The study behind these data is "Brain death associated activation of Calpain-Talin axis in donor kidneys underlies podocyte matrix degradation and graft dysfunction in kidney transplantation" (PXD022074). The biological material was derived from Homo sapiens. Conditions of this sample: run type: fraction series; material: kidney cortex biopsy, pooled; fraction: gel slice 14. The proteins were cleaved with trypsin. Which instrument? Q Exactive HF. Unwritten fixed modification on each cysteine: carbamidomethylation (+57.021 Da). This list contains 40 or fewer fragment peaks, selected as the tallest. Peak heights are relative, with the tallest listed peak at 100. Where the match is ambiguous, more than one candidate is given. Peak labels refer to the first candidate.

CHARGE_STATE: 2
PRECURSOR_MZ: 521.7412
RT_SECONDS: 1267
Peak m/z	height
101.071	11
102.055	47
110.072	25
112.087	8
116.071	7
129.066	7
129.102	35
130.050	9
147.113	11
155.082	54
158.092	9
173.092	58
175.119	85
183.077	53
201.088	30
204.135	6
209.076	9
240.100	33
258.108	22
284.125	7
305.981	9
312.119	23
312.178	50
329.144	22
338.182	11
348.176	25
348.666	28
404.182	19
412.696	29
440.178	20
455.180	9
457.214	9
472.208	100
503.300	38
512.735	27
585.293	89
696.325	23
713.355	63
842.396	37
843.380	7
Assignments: y(3) = 472.208, y(4) = 585.293, y(1) = 175.119, y(5) = 713.355, a(2) = 173.092, b(2)-H2O = 183.077, y(2) = 312.178, a(1) = 102.055, y(6) = 842.396, internal EQ-H2O = 240.100, b(2) = 201.088, y(6)-H2O++ = 412.696, y(5)-NH3++ = 348.666, precursor-H2O++ = 512.735, imm(H) = 110.072, y(5)-NH3 = 696.325, b(3)-H2O = 312.119, internal AEQ = 329.144, internal EQ = 258.108, b(4)-H2O = 440.178, imm(Q) = 101.071, y(3)-NH3 = 455.180, y(1)-NH3 = 158.092, y(7)++ = 457.214, imm(R-NH3) = 112.087
Rank 1: EAEQLCHR [very high, 99%]
Mods: only the fixed ones | Monoisotopic mass: 1041.4662 Da | Backbone bonds with an ion: 7 of 7 | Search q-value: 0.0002 | From protein: DEP domain-containing mTOR-interacting protein (DEPTOR, Q8TB45) | Taxon: Homo sapiens | Measured neutral mass: 1041.468 Da | Residues whose order the peaks leave open: none